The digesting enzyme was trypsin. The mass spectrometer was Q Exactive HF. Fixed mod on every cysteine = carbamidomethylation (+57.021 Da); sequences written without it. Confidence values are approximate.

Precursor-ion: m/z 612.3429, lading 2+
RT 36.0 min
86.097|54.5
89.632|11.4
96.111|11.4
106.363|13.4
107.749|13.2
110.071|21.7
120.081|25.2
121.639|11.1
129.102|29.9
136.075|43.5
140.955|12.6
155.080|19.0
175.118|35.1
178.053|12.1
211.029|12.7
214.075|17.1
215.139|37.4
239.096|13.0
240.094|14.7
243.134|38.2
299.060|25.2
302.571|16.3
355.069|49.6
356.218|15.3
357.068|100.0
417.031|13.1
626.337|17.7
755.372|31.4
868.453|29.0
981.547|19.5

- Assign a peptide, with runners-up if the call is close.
  ELLLESVQHR
Confidence: very high

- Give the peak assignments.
  imm L/I (86.097), b(2) (243.134), a(2) (215.139), y(1) (175.118), y(6) (755.372), imm H (110.071), y(8) (981.547), y(5) (626.337), b(3) (356.218)